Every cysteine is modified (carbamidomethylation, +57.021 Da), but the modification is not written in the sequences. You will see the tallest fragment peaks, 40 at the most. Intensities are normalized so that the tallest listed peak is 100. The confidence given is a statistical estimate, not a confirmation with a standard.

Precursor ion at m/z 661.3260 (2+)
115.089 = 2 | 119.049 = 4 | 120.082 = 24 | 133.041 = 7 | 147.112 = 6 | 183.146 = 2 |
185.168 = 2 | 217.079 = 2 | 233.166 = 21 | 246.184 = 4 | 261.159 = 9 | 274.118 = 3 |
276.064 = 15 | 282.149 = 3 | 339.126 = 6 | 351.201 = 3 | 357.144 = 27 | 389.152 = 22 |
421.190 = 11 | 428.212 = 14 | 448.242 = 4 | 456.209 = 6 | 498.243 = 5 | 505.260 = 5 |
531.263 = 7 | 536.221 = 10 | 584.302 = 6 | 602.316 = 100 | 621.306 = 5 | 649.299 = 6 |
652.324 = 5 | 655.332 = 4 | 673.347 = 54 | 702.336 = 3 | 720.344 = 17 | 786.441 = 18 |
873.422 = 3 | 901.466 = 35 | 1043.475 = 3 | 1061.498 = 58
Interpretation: FLCDLAPGSDVK (confident)
Modifications: only the fixed ones
Molecular formula: C58H92N14O19S
Theoretical neutral mass: 1320.6384 Da
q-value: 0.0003
Stretches of unproven order: F1-L2, S9-D10
Assignments:
mz,ion
120.082,imm(F)
147.112,y1
233.166,a2
246.184,y2
261.159,b2
276.064,int(CD)
357.144,int(PGSD)
389.152,int(LCD)
421.190,b3
448.242,y4
456.209,int(PGSDV)
505.260,y5
536.221,b4
584.302,y6-H2O
602.316,y6
621.306,a5
649.299,b5
652.324,p-H2O++
655.332,y7-H2O
673.347,y7
702.336,b6-H2O
720.344,b6
786.441,y8
901.466,y9
1043.475,y10-H2O
1061.498,y10

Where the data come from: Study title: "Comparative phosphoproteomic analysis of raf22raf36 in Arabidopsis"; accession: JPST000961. Species sampled: Arabidopsis thaliana. Digestion enzyme: trypsin. Acquired on TripleTOF 5600.